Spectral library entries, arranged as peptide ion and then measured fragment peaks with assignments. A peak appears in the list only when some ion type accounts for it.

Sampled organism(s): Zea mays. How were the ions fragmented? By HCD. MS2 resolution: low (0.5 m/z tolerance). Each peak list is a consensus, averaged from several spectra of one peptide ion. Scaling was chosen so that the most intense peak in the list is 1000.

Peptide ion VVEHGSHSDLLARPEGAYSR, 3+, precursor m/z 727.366
171.12 [166] a2
175.10 [55] y1
199.14 [85] b2
465.35 [76] b4
522.27 [47] b5
553.33 [92] y5
554.27 [30] y5 M+1
617.07 [413] y11^2
618.46 [746] y17^3
655.63 [405] y18-H2O^3
661.65 [264] y18^3
674.63 [60] y12^2
694.57 [167] y19^3
718.12 [188] y13^2
721.76 [167] precursor-H2O^3
779.41 [139] y7
780.40 [53] y7 M+1
786.63 [235] y14^2
830.17 [290] y15^2
858.66 [1000] y16^2
927.23 [333] y17^2
948.49 [56] b9
982.72 [82] y18-H2O^2
989.57 [35] y9-NH3
991.74 [283] y18^2
Assignment confidence: 99%